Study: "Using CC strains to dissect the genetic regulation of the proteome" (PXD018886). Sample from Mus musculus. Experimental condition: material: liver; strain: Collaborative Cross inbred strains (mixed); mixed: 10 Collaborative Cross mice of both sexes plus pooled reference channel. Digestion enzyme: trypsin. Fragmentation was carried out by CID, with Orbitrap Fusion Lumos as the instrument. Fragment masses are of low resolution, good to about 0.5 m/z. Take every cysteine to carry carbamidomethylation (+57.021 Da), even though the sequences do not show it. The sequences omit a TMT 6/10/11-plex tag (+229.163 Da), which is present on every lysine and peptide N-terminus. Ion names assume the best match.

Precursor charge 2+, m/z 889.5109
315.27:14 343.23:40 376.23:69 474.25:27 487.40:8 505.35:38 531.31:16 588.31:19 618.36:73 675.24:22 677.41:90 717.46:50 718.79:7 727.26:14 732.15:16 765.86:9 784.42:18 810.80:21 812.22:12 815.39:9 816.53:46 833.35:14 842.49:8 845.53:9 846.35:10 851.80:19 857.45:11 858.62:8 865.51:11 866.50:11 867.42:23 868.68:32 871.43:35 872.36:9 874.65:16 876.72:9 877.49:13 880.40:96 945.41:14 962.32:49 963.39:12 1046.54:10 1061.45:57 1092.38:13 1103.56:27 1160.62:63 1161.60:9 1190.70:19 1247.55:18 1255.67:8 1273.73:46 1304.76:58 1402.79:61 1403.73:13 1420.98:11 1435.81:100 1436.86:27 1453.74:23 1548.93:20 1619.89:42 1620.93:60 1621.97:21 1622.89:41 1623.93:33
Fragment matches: 315.27 a1 | 343.23 b1 | 376.23 y1 | 474.25 b2 | 487.40 y2-18 | 505.35 y2 | 531.31 b3 | 588.31 b4 | 618.36 y3 | 675.24 b5 | 717.46 y4 | 718.79 y12^2 | 815.39 b7-18 | 816.53 y5 | 833.35 b7 | 880.40 precursor-18^2 | 1046.54 y7 | 1061.45 b9 | 1103.56 y8 | 1160.62 b10 | 1161.60 b10+i | 1190.70 y9 | 1247.55 y10 | 1255.67 b11-18 | 1273.73 b11 | 1304.76 y11 | 1402.79 b12 | 1403.73 b12+i | 1435.81 y12 | 1436.86 y12+i
Candidate sequences:
1. IMGGSGTEVVLEK: 99%
Formula: C72[13C]8H138N16[15N]2O24S; Monoisotopic mass: 1777.0061 Da; Precursor error: +0.6 ppm; Share of listed intensity explained: 59%; Bonds covered: 12 of 12; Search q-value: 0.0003; Protein: Leucine zipper protein 1 (Luzp1, Q8R4U7); Position in protein: 769-781; Taxon: Mus musculus; Observed mass: 1777.007 Da; Order taken from the database: none